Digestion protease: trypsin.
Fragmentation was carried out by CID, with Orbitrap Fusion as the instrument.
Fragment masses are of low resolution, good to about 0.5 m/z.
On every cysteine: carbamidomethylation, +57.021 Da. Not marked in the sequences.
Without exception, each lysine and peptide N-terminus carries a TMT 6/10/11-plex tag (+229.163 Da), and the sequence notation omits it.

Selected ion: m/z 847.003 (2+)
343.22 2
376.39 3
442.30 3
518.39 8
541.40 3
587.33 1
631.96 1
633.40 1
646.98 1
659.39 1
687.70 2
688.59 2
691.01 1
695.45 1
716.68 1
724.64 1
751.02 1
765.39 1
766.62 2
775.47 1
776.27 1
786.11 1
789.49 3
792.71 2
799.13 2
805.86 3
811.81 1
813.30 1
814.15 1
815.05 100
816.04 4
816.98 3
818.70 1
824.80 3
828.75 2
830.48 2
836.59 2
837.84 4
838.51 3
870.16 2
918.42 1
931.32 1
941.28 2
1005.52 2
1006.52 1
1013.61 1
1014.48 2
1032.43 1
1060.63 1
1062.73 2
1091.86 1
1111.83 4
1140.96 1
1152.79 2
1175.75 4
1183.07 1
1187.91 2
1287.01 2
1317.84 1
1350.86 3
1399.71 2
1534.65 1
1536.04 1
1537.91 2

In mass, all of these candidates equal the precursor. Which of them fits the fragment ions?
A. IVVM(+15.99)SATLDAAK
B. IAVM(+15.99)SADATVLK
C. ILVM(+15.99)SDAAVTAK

A = IVVM(+15.99)SATLDAAK.

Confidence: 99%
Peak annotations:
343.22 → b1
376.39 → y1
442.30 → b2
518.39 → y3
541.40 → b3
830.48 → y6-NH3
1005.52 → y8
1006.52 → y8 M+1
1152.79 → y9
1175.75 → b9
1350.86 → y11